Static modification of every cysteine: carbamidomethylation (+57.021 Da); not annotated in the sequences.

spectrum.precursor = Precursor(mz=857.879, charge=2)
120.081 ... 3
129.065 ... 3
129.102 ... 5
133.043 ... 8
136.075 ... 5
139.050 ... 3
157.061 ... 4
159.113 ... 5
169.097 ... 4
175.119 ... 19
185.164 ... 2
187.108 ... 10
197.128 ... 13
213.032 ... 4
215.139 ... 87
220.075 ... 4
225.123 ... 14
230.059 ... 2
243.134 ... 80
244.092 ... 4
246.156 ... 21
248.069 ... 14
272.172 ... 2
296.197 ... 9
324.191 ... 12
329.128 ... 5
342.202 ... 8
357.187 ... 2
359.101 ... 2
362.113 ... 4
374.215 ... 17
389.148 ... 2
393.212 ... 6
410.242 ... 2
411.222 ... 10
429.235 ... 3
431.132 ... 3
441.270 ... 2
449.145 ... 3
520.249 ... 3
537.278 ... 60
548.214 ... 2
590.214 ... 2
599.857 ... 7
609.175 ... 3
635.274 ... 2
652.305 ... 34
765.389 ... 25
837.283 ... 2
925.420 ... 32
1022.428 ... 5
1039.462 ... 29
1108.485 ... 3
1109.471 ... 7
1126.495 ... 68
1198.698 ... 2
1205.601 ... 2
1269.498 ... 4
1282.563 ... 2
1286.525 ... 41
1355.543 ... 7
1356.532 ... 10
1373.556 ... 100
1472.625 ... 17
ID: ELVSCSNCLDYQAR
Reliability: high
Modifications: only the fixed ones
Formula: C69H111N21O26S2
Matched intensity: 90%
Bond coverage: 12 of 13
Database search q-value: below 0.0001
Source protein: serine--tRNA ligase (DPMN_004336, A0A9D4MSH3)
Protein positions: 391-404
Precursor neutral mass: 1713.743 Da
Peak identities:
133.043 → imm. C(cam)
136.075 → imm. Y
159.113 → internal VS-CO
169.097 → internal VS-H2O
175.119 → y1
187.108 → internal VS
215.139 → a2
220.075 → internal SC-CO
225.123 → b2-H2O
230.059 → internal SC-H2O
243.134 → b2
246.156 → y2
248.069 → internal SC
324.191 → b3-H2O
342.202 → b3
357.187 → y3-NH3
362.113 → internal CSN
374.215 → y3
389.148 → internal CLD
411.222 → b4-H2O
429.235 → b4
449.145 → internal SCSN
520.249 → y4-NH3
537.278 → y4
635.274 → y5-NH3
652.305 → y5
765.389 → y6
925.420 → y7
1022.428 → y8-NH3
1039.462 → y8
1108.485 → y9-H2O
1109.471 → y9-NH3
1126.495 → y9
1269.498 → y10-NH3
1286.525 → y10
1355.543 → y11-H2O
1356.532 → y11-NH3
1373.556 → y11
1472.625 → y12

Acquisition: The sample under study is from Dreissena polymorpha. Proteins were cut into peptides with trypsin. MS used: Q Exactive.